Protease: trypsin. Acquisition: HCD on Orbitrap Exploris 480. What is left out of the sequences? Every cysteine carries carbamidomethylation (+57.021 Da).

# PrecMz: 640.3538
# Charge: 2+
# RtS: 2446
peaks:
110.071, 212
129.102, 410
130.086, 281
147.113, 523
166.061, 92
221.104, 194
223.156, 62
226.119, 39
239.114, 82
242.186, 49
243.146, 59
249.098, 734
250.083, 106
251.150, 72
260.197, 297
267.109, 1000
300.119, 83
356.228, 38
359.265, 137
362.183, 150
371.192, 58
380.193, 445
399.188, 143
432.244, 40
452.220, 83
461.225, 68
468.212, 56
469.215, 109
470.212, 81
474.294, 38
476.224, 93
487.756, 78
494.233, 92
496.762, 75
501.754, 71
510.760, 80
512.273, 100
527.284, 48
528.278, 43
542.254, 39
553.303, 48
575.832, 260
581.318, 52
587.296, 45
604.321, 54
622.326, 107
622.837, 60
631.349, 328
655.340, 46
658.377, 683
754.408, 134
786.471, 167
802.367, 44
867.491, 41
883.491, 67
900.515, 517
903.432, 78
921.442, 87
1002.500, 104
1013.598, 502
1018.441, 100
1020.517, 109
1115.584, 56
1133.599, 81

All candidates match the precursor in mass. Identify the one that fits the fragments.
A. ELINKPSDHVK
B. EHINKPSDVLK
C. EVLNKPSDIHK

Best fit: B
How many b and y ions match? 3 for A, 18 for B and 4 for C.

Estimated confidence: 0.99
Assignments: b2 = 267.11 | b2-H2O = 249.10 | y6 = 658.38 | y1 = 147.11 | y8 = 900.52 | y9 = 1013.60 | b3 = 380.19 | y1-H2O = 129.10 | parent-H2O 2+ = 631.35 | y2 = 260.20 | y1-NH3 = 130.09 | y10 2+ = 575.83 | immonium H = 110.07 | y7 = 786.47 | b3-H2O = 362.18 | internal PSDV = 399.19 | y3 = 359.27 | b9 = 1020.52 | b5 = 622.33 | b9-H2O = 1002.50 | internal PSDVL = 512.27 | b4-H2O = 476.22 | b4 = 494.23 | b8 = 921.44 | internal PSD = 300.12 | b8-H2O 2+ = 452.22 | a2 = 239.11 | b10 = 1133.60 | b9 2+ = 510.76 | b8-H2O = 903.43 | internal HI = 251.15 | b9-H2O 2+ = 501.75 | b8 2+ = 461.23 | y8-NH3 = 883.49 | internal HI-CO = 223.16 | internal NK = 243.15 | b10-H2O = 1115.58 | b5-H2O = 604.32 | y2-H2O = 242.19 | y4 = 474.29 | internal INK = 356.23